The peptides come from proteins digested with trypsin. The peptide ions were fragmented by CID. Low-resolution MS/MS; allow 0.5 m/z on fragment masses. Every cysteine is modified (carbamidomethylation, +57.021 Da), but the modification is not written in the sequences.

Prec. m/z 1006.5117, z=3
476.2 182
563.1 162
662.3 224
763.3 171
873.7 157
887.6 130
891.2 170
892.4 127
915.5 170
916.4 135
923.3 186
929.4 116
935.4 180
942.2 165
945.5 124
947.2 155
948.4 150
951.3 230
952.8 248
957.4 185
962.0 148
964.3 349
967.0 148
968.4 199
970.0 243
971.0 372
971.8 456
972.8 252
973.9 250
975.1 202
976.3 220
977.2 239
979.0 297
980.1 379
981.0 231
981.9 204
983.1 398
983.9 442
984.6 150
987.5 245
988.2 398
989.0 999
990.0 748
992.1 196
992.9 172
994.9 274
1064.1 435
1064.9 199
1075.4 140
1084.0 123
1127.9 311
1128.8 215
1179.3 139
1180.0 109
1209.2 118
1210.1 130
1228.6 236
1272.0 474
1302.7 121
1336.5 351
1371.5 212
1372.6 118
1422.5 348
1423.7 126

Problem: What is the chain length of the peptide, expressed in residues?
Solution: 27 amino acid residues.

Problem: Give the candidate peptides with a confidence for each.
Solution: DVGDVDFNKHEAELFLIAIQTVSEATR, very strong, 99%

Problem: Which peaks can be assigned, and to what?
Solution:
y4+	476.2
y5+	563.1
y6+	662.3
y7+	763.3
b16++	915.5
y25+++	935.4
y26+++	968.4
b17++	971.8
y9-NH3+	987.5
b19++	1064.1
y10+	1075.4
b20++	1127.9
y21++	1209.2
b22++ or a11+	1228.6
b23++	1272.0
b24++	1336.5
b26++	1422.5